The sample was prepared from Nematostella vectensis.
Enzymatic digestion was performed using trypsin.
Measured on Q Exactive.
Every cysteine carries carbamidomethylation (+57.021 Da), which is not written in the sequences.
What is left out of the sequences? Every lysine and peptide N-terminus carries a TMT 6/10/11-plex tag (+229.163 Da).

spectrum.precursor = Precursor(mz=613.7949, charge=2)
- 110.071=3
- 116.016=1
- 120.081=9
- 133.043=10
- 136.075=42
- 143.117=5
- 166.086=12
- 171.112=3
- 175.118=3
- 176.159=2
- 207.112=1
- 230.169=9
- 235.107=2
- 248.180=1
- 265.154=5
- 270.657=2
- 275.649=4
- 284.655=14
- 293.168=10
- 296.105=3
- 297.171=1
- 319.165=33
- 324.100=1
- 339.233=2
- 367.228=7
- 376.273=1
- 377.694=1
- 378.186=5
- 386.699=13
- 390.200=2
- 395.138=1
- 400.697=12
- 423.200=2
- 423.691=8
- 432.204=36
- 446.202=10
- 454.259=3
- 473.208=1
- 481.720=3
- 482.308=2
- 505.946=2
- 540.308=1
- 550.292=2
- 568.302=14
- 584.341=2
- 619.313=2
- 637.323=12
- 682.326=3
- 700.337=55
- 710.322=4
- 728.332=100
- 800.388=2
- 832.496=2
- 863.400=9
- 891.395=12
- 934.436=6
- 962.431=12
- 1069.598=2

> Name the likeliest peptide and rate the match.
{"HSNCYAVF": 0.99}

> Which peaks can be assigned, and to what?
* 728.332 = b(4)
* 700.337 = a(4)
* 136.075 = Imm-Y
* 568.302 = b(3)
* 891.395 = b(5)
* 166.086 = y(1)
* 962.431 = b(6)
* 133.043 = Imm-C(cam)
* 446.202 = b(5)²⁺
* 863.400 = a(5)
* 120.081 = Imm-F
* 230.169 = tag ion
* 367.228 = b(1)
* 934.436 = a(6)
* 265.154 = y(2)
* 143.117 = internal AV-CO
* 710.322 = b(4)-H2O
* 481.720 = b(6)²⁺
* 454.259 = b(2)
* 110.071 = Imm-H
* 296.105 = internal CY-CO
* 171.112 = internal AV
* 235.107 = internal YA
* 550.292 = b(3)-H2O
* 339.233 = a(1)
* 473.208 = b(6)-NH3²⁺
* 395.138 = internal CYA
* 324.100 = internal CY
* 540.308 = a(3)
* 207.112 = internal YA-CO

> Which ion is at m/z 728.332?
The annotation at m/z 728.332 is b(4), which stands for the first 4 residues (HSNC), charge 1+.

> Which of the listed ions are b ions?
b1, b2, b3, b4, b5 and b6.

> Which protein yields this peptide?
phosphoenolpyruvate carboxykinase (GTP) (NEMVEDRAFT_v1g166171, A7S417), residues 68 to 75.